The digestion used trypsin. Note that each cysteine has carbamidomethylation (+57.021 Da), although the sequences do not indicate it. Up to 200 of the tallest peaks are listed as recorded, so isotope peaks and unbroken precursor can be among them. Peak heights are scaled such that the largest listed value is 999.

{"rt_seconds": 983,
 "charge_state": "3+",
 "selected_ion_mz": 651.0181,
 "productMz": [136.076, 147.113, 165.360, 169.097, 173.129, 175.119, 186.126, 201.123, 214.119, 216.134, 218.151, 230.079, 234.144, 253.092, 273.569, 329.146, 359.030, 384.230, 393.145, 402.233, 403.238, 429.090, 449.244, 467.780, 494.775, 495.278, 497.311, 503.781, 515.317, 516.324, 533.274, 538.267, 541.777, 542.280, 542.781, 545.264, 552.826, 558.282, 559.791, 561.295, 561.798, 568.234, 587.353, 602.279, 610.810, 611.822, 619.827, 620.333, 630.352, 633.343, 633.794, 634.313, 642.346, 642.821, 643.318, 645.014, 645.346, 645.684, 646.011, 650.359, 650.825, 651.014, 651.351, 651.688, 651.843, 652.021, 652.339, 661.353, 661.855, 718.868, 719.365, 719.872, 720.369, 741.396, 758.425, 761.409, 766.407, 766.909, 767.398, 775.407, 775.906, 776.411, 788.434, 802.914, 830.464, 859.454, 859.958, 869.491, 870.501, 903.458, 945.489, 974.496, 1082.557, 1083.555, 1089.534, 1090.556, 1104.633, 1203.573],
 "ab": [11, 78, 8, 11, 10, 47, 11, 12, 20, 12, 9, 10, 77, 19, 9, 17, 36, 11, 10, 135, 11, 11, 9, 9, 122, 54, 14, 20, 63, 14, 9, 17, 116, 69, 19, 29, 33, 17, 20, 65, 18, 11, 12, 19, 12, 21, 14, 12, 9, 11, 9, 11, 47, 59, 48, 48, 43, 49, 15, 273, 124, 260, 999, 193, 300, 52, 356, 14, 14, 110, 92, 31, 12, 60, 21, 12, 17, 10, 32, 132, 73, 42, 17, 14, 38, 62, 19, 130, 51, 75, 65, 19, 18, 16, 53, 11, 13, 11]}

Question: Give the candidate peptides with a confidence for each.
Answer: IRNANTAKHDTVDIPASK, probability 0.99

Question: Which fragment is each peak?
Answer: 651.01 precursor+++, 402.23 y(4), 775.41 b(14)++, 869.49 b(8), 494.78 b(9)-H2O++, 541.78 y(10)++, 718.87 b(13)++, 719.37 b(13)++ 13C, 147.11 y(1), 234.14 y(2), 775.91 b(14)++ 13C, 542.28 y(10)++ 13C, 561.30 b(10)++, 945.49 y(9), 515.32 y(5), 859.45 b(16)++, 741.40 b(7), 495.28 b(9)-H2O++ 13C, 870.50 b(8) 13C, 645.68 precursor-H2O+++ 13C2, 645.01 precursor-H2O+++, 645.35 precursor-H2O+++ 13C, 776.41 b(14)++ 13C2, 830.46 y(8), 719.87 b(13)++ 13C2, 611.82 b(11)++, 503.78 b(9)++, 859.96 b(16)++ 13C, 253.09 int HD, 542.78 y(10)++ 13C2, 561.80 b(10)++ 13C, 1082.56 y(10), 766.41 b(14)-H2O++, 1083.56 y(10) 13C, 497.31 y(5)-H2O, 661.35 b(12)++, 516.32 y(5) 13C, 661.86 b(12)++ 13C, 720.37 b(13)++ 13C3, 216.13 y(2)-H2O, 201.12 int TV, 384.23 b(3), 169.10 int PA, 403.24 y(4) 13C, 173.13 int TV-CO, 766.91 b(14)-H2O++ 13C, 533.27 y(10)-NH3++, 630.35 y(6)